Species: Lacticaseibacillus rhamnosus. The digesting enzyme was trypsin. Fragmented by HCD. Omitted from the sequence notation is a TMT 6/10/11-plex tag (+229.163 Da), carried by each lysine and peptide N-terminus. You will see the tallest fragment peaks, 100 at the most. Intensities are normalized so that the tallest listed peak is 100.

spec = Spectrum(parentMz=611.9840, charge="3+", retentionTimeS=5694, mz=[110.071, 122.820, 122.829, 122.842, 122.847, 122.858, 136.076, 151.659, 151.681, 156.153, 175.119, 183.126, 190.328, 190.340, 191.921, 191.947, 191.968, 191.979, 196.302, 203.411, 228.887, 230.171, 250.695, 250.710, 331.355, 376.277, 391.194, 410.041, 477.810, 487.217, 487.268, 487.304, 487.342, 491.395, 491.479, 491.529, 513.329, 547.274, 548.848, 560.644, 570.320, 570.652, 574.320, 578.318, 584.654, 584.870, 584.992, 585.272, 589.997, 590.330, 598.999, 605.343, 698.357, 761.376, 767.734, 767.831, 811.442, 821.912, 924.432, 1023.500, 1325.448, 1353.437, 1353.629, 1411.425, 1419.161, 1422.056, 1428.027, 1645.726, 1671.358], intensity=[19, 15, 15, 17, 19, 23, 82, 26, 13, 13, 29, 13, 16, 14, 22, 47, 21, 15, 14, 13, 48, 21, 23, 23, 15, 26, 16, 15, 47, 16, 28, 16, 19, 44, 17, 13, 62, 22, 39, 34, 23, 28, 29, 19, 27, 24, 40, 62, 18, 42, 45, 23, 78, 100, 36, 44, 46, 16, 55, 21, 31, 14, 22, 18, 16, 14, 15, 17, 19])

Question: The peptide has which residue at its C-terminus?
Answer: The residue is arginine (R).

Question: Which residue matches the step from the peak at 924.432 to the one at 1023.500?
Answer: The gap comes to 99.068. The residue that fits is valine (V), residue mass 99.068.

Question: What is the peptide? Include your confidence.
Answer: EMGVDYVIIGHSER (very strong)

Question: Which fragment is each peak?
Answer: 110.071 = imm. H | 136.076 = imm. Y | 175.119 = y1 | 230.171 = cleaved tag | 391.194 = y3 | 547.274 = b3 | 585.272 = y5 | 698.357 = y6 | 761.376 = b5 | 811.442 = y7 | 924.432 = b6 | 1023.500 = b7

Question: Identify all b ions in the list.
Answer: b3, b5, b6 and b7.